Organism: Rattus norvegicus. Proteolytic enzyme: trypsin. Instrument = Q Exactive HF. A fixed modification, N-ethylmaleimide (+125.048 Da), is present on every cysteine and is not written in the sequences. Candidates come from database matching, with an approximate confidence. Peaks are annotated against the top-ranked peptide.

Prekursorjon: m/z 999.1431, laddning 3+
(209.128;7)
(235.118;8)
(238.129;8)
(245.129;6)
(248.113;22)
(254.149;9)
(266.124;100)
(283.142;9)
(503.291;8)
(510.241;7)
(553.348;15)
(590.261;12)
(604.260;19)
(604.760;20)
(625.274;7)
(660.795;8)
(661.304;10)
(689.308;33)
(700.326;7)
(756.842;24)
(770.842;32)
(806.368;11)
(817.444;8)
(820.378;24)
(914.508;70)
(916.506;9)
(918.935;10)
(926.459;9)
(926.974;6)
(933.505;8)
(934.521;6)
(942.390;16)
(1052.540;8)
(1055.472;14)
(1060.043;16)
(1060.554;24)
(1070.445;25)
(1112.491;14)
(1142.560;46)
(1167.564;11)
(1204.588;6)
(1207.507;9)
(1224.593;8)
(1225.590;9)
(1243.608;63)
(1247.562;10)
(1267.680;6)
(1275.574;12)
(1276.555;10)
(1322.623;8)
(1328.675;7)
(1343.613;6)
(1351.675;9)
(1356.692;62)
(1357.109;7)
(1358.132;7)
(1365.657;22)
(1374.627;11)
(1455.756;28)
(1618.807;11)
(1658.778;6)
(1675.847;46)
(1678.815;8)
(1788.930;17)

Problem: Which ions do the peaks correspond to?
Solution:
503.291,y5
817.444,y8 +SNL
914.508,y9 +P
1142.560,y10 +C
1243.608,y11 +T
1356.692,y12 +L
1455.756,y13 +V
1618.807,y14 +Y
1675.847,y15 +G
1788.930,y16 +L
1365.657,y23 2+
266.124,b3 +AGH
510.241,b5 +PF
1070.445,b9
1207.507,b10 +H
604.260,b10 2+
660.795,b11 2+ +L
689.308,b12 2+ +G
770.842,b13 2+ +Y
820.378,b14 2+ +V
1275.574,b22 2+
1225.590,y11-H2O
248.113,b3-H2O
918.935,b16-NH3 2+
238.129,a3
235.118,internal-HP
245.129,internal-PF
604.760,b10 2+ 13C

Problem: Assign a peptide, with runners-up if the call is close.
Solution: AGHPFMWNEHLGYVLTCPSNLGTGLR (fairly high, 90%)

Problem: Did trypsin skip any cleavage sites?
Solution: No site was missed.